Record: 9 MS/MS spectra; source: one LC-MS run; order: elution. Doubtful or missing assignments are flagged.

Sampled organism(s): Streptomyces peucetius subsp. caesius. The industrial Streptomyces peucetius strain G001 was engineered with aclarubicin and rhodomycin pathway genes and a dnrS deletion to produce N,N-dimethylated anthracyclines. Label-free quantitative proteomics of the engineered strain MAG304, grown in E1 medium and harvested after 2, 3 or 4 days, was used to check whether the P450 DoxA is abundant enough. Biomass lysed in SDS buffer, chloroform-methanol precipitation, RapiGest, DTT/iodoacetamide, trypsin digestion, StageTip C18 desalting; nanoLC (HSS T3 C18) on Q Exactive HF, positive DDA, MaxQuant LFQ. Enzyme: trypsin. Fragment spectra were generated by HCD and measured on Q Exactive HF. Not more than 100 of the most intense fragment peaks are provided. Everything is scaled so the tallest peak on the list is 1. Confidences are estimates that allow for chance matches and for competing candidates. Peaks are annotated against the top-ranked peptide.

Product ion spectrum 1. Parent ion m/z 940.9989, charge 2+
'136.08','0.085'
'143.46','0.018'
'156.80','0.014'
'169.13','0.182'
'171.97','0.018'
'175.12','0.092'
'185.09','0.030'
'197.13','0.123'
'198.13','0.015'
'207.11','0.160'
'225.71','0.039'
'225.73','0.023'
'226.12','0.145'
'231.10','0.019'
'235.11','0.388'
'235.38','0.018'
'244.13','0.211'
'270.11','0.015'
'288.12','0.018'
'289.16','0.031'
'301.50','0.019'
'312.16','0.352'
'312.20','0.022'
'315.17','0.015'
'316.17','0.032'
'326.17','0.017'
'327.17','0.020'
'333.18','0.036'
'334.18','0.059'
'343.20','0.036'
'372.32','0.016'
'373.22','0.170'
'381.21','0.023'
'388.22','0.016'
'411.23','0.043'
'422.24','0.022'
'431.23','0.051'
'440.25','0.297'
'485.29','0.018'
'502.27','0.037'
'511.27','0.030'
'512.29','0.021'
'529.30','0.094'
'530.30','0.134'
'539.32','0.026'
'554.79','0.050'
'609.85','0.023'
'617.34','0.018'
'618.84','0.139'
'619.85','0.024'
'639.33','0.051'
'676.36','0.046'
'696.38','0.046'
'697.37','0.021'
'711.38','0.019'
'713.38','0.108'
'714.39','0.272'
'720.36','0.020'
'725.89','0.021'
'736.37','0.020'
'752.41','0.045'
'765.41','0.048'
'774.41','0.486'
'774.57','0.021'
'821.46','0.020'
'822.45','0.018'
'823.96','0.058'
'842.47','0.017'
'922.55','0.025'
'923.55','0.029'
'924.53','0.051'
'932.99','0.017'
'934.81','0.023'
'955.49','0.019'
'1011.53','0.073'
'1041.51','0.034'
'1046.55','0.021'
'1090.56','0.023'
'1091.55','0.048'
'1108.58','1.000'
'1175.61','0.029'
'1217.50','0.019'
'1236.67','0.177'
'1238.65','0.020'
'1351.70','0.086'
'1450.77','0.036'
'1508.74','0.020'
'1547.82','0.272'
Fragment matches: none
Top candidate: not identified

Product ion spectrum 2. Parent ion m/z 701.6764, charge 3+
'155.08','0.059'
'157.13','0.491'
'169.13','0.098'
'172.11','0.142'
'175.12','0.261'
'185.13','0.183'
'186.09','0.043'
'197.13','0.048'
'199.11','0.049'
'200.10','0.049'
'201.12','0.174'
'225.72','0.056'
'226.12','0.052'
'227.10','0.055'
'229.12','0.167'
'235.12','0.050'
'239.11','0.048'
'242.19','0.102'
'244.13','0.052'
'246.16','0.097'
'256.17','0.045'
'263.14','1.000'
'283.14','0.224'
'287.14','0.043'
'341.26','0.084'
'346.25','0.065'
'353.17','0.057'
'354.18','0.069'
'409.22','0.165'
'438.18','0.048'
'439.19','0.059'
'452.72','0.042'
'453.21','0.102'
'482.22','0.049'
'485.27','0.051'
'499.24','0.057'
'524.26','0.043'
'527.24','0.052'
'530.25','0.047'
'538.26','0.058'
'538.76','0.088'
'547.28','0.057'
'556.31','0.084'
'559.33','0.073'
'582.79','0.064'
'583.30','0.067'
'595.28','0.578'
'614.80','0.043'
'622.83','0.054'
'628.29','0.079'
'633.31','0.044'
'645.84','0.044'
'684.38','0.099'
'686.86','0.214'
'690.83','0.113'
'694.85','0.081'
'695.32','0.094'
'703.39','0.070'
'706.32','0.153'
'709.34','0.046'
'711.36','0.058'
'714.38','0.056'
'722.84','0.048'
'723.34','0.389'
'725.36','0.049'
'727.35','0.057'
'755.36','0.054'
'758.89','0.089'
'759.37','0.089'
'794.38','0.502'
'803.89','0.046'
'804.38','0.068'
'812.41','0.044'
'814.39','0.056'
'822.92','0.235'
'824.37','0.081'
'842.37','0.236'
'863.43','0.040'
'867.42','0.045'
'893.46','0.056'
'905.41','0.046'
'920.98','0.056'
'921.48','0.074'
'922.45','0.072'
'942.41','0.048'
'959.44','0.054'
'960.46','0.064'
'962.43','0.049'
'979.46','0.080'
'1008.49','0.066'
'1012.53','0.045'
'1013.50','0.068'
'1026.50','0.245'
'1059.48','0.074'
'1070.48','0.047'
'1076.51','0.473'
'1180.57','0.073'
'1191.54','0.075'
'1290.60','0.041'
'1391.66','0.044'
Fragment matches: none
Top candidate: not identified

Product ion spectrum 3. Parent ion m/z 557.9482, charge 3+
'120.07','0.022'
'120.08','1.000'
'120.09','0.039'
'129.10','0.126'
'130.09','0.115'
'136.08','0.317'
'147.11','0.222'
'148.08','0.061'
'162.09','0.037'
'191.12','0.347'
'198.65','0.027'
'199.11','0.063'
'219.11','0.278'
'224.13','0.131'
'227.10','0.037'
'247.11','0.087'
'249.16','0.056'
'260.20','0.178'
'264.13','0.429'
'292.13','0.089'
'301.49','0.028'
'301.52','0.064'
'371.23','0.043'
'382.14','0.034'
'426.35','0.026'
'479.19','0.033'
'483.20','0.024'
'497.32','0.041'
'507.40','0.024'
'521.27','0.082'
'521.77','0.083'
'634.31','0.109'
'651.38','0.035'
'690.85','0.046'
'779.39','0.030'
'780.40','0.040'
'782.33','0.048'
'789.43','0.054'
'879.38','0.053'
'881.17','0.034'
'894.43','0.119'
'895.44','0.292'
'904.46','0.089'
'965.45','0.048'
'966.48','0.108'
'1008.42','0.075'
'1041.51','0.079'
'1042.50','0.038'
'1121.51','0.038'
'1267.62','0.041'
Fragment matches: none
Top candidate: none found

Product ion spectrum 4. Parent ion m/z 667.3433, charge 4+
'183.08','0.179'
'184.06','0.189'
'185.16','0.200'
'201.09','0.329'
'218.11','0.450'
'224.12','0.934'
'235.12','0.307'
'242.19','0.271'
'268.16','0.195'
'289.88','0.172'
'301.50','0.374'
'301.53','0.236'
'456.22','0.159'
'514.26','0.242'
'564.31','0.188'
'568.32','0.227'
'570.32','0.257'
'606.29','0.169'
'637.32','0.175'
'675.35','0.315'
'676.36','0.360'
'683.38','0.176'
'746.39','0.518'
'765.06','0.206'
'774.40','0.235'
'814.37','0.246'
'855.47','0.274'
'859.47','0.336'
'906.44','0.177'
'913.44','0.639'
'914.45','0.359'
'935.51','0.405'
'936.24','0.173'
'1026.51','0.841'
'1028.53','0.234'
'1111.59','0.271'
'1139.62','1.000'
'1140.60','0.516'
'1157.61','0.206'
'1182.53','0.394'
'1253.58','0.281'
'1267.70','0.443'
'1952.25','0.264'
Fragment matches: none
Top candidate: no peptide assigned

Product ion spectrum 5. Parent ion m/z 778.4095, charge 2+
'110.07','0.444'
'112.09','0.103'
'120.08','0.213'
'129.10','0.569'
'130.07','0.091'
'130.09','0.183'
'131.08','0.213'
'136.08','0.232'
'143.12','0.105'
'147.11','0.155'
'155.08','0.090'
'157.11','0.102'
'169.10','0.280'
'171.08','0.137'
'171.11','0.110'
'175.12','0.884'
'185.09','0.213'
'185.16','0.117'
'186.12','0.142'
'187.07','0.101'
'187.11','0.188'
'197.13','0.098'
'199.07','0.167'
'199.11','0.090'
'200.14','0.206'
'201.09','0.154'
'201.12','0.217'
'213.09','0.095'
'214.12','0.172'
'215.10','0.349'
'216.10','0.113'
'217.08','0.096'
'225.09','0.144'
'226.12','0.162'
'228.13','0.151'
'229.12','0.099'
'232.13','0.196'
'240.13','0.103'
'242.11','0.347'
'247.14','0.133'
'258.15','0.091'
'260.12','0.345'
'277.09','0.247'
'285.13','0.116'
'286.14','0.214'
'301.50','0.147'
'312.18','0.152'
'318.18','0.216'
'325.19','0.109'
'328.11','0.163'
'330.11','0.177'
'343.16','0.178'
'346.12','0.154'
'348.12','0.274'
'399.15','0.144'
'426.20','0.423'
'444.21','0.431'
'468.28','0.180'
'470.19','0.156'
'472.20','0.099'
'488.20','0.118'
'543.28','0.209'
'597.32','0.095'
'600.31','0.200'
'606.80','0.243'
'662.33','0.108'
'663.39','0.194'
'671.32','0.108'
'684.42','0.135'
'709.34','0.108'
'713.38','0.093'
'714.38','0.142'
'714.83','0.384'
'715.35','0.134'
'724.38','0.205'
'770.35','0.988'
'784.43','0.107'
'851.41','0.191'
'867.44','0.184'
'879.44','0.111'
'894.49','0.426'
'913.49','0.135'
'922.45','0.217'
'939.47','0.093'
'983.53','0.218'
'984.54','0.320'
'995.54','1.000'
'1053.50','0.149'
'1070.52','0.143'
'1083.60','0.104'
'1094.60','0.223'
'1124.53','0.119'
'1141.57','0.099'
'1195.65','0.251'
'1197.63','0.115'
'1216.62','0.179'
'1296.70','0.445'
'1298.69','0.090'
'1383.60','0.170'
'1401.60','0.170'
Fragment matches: none
Top candidate: no reliable match

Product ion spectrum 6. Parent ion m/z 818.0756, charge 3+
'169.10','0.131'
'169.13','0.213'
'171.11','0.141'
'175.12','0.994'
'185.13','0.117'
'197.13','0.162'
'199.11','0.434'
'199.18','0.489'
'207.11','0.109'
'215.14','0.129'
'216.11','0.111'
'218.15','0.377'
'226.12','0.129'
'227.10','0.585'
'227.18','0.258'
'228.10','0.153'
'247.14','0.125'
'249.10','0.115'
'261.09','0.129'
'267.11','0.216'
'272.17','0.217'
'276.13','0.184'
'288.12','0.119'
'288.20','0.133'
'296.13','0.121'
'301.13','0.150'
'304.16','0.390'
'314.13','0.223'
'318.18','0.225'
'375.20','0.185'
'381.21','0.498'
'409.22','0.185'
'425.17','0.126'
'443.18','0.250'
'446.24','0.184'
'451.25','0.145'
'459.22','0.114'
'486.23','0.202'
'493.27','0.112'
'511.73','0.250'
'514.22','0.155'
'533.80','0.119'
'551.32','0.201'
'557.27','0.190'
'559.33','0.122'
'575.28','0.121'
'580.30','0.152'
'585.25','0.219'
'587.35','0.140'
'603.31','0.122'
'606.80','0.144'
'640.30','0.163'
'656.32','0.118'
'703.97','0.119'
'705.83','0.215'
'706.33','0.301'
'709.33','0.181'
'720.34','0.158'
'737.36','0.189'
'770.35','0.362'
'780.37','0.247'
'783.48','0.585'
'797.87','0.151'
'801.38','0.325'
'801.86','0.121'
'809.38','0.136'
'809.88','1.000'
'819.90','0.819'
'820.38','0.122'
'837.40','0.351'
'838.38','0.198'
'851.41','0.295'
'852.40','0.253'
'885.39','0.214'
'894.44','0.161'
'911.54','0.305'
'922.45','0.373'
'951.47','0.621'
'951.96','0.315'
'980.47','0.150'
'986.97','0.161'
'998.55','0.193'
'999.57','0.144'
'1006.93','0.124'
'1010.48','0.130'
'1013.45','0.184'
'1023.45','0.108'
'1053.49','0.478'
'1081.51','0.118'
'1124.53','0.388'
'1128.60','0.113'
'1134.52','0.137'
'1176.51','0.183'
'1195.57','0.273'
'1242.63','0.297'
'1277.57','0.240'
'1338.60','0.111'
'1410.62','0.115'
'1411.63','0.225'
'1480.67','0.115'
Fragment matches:
mz,ion
175.12,y1 +R
304.16,y2 +E
587.35,y5 +LAV
783.48,y7 +PV
911.54,y9 +GA
998.55,y10 +S
1242.63,y12 +DE
1023.45,b10-NH3
511.73,b10-H2O++
Top candidate: QSHDGELSVSAVDESGAPVLAVER 0.80; or something unlisted 0.20

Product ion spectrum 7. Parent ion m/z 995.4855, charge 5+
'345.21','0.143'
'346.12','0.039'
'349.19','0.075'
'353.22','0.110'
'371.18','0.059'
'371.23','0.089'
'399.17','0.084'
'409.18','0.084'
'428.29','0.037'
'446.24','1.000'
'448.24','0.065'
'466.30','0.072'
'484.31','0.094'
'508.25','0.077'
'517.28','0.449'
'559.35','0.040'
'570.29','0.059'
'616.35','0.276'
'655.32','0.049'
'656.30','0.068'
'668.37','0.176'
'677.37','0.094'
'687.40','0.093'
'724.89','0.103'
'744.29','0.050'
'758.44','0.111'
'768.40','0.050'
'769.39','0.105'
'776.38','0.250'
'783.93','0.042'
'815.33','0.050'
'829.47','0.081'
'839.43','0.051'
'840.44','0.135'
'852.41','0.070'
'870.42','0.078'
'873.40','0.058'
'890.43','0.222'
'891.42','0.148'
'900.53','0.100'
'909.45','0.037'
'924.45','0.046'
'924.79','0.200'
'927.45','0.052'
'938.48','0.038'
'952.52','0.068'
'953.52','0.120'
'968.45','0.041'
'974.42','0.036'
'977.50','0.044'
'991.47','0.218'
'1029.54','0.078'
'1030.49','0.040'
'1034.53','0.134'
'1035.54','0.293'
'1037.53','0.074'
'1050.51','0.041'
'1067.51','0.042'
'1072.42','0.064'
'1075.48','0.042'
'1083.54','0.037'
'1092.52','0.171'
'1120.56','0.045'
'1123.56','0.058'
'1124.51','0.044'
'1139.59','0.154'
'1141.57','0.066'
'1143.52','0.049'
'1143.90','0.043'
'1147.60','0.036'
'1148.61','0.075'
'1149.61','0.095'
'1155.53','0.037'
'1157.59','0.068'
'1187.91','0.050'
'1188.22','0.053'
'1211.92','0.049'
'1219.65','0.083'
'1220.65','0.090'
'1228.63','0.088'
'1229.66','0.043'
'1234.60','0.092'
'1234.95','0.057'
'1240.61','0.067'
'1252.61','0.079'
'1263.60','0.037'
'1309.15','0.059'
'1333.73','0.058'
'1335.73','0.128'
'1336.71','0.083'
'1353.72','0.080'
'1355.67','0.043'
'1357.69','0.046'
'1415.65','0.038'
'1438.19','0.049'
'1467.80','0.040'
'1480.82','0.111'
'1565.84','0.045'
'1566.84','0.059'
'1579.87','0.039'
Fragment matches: none
Top candidate: no confident match

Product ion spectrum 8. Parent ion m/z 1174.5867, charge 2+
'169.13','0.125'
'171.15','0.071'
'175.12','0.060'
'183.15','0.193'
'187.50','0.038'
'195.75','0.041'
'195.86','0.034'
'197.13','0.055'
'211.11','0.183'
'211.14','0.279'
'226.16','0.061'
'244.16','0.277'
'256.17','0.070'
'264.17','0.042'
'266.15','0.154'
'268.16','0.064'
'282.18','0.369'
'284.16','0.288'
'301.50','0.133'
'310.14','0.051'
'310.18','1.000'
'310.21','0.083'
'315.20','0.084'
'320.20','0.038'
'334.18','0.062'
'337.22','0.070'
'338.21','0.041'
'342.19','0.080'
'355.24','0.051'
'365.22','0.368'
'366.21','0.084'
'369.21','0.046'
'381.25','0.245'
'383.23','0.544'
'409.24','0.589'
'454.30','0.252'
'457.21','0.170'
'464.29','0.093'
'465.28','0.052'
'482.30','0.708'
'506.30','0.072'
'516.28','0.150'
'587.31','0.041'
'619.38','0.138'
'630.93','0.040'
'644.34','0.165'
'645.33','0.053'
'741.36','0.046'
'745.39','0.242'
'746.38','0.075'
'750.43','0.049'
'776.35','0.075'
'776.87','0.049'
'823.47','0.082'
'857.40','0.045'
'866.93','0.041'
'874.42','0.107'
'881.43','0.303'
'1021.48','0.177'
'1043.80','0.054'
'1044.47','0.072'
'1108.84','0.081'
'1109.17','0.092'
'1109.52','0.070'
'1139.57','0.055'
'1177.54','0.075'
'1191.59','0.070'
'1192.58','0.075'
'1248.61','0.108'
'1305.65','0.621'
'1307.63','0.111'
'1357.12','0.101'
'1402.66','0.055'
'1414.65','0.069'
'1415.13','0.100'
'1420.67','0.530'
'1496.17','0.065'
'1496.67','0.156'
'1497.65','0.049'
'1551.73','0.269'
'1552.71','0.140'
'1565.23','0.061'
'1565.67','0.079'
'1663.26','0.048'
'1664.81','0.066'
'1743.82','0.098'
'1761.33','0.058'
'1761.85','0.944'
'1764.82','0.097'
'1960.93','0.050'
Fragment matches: none
Top candidate: no reliable match

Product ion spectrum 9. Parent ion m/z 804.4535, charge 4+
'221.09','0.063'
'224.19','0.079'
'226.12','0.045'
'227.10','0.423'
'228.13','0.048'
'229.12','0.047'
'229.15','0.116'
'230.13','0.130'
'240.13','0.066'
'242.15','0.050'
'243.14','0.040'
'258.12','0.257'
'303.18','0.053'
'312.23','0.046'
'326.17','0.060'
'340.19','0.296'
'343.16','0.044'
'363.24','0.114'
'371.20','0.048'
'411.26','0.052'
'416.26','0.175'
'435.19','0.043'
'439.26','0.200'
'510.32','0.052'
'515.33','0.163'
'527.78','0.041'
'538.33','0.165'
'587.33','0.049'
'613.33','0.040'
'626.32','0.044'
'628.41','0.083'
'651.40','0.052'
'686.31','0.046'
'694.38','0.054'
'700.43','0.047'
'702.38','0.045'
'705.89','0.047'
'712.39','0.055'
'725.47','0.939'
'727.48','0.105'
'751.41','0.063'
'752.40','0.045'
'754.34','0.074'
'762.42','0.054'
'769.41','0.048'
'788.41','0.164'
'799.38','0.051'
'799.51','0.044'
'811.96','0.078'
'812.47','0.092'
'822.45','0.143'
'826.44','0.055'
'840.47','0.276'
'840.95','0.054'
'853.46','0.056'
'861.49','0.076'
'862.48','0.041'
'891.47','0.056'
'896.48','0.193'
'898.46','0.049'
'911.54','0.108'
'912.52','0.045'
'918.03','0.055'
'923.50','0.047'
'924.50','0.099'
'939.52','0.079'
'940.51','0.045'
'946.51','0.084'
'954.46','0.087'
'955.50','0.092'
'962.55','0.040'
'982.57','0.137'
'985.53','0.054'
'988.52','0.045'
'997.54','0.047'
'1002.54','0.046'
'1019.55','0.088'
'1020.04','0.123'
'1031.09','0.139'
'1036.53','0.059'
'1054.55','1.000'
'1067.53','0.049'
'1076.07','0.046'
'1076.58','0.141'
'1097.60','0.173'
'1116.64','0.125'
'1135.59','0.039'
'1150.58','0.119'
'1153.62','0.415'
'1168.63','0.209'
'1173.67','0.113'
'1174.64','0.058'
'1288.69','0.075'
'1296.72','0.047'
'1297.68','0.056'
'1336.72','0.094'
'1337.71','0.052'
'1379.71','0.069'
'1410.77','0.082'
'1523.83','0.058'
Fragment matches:
mz,ion
303.18,y2 +QR
416.26,y3 +L
515.33,y4 +V
628.41,y5 +L
725.47,y6 +P
363.24,y6++
911.54,y8 +AD
982.57,y9 +A
1097.60,y10 +D
1168.63,y11 +A
1296.72,y12 +K
1410.77,y13 +N
705.89,y13++
1523.83,y14 +I
762.42,y14++
811.96,y15++ +V
861.49,y16++ +V
918.03,y17++ +I
1031.09,y19++ +PE
229.12,b2 +EV
613.33,b5 +IRD
712.39,b6 +V
769.41,b7 +G
840.47,b8 +A
939.52,b9 +V
1054.55,b10 +D
527.78,b10++
1153.62,b11 +V
1379.71,b13 +PE
694.38,b6-H2O
751.41,b7-H2O
752.40,b7-NH3
822.45,b8-H2O
1036.53,b10-H2O
227.10,internal PE
228.13,internal IN
242.15,internal LQ
312.23,internal IVV
326.17,internal VPE
340.19,internal PEI
343.16,internal DVGA
371.20,internal RDV
439.26,internal VPEI
538.33,internal PEIVV
812.47,y15++ iso1
Top candidate: EVIRDVGAVDVPEIVVINKADAADPLVLQR as its M+1 isotope 0.90
Apparently also in the isolation window: YGVDGPGYVDLALLR, charge 2, m/z 804.43; its peaks: b2 221.09, b4 435.19, y6 700.43, y10 1116.64, y11 1173.67, y12 1288.69